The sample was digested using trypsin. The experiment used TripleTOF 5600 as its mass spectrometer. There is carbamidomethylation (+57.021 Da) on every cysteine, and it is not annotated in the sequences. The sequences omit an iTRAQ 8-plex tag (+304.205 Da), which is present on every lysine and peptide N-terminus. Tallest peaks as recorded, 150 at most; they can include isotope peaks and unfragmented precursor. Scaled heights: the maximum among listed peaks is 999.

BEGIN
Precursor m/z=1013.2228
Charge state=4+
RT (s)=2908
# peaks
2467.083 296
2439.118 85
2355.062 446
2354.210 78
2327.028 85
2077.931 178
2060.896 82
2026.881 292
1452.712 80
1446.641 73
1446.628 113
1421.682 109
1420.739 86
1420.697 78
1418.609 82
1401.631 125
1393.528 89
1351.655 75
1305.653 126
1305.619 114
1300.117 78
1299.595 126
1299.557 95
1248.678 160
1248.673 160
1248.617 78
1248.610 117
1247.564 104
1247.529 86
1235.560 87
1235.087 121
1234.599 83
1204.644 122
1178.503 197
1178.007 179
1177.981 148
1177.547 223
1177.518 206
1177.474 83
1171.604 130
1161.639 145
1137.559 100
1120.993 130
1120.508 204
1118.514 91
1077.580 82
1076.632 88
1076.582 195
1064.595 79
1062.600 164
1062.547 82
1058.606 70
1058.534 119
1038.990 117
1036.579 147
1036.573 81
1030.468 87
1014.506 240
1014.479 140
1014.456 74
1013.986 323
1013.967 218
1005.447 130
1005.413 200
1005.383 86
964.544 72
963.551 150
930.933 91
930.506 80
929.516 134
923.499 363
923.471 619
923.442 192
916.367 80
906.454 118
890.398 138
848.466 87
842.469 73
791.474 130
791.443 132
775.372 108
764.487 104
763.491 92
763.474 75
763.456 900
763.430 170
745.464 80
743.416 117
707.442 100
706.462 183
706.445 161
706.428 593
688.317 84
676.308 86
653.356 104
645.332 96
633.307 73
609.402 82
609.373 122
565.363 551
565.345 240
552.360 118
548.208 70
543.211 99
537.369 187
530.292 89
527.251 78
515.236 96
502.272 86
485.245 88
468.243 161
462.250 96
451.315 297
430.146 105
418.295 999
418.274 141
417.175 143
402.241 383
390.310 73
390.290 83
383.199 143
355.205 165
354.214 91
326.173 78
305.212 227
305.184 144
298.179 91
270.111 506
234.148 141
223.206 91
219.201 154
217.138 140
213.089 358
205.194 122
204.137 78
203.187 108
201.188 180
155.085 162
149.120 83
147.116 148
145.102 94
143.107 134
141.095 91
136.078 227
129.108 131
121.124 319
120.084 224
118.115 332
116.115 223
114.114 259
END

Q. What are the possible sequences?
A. LFPEGLDQTDMHGDSEYNIMFGPDICGPGTK [confident]

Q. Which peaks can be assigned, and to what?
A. 114.114 reporter | 116.115 reporter | 118.115 reporter | 136.078 Y immonium | 305.212 cleaved tag | 417.175 int FGPD | 418.295 b1 | 451.315 y1 | 462.250 y6(2+) | 537.369 a2 | 552.360 y2 | 565.363 b2 | 706.445 y4 | 707.442 y4 isotope | 763.456 y5 | 791.474 b4 | 848.466 b5 | 906.454 y6-NH3 | 923.499 y6 | 930.933 b14(2+) | 1030.468 y25(3+) | 1036.579 y7 | 1038.990 b16(2+) | 1076.582 b7 | 1077.580 b7 isotope | 1120.508 b17(2+) | 1177.518 b18(2+) | 1204.644 b8 | 1248.673 y9 | 1299.595 b20(2+) | 1305.653 y10 | 1401.631 b22(2+) | 1420.739 b10 | 1452.712 y11 | 2467.083 b19

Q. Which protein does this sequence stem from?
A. Calreticulin (CALR, A0ABI8ARZ6), residues 112 to 142.